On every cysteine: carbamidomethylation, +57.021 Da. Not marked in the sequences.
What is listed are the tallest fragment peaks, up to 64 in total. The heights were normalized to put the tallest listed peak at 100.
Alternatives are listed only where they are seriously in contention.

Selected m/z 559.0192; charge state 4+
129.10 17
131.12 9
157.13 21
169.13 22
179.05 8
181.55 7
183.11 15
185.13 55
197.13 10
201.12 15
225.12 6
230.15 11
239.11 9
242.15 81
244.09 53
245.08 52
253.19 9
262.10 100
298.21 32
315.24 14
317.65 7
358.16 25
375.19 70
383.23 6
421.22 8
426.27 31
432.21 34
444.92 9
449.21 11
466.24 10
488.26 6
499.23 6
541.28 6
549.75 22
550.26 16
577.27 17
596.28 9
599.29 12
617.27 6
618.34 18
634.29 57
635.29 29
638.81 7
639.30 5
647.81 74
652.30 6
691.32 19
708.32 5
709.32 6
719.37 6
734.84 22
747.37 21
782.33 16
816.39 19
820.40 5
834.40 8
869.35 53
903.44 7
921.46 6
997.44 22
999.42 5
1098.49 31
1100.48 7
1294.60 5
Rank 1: EVTHQGLSSPVTKSFNRGEC 0.99
Elemental formula: C93H149N29O33S | Precursor mass error: -5.2 ppm | Matched intensity: 42% | Cleavages seen: 10 of 19 | Order not fixed by the main ion series: E1-G6, F15-E19
Assignments:
647.81  y(11)²⁺
634.29  b(6)-H2O
869.35  y(7)
432.21  y(11)³⁺
1098.49  y(9)
426.27  int PVTK
635.29  b(6)-NH3
549.75  y(9)²⁺
734.84  y(13)²⁺
997.44  y(8)
747.37  b(7)-H2O
691.32  y(12)²⁺
577.27  b(5)-H2O
782.33  y(6)
201.12  a(2)
599.29  y(10)²⁺
449.21  b(4)-H2O
466.24  int VTHQ
834.40  b(8)-H2O
179.05  y(1)
317.65  b(6)-H2O²⁺
638.81  y(11)-H2O²⁺
921.46  b(9)-H2O
499.23  y(8)²⁺
652.30  b(6)
639.30  y(11)-NH3²⁺
1294.60  y(11)

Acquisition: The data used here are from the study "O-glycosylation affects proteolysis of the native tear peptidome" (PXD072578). The sample comes from Homo sapiens. Endogenous (native) tear fluid peptides were profiled to characterise circulating O-glycopeptides and how O-glycan proximity affects proteolytic cleavage. Tear fluid from two individual donors and one pooled sample was analysed label-free without enzymatic digestion. Recorded for this sample: material: tear fluid; extract: endogenous peptides (10 kDa filtrate). The spectra come from peptides that were not subjected to protease digestion. Which instrument and fragmentation? Orbitrap Eclipse and HCD.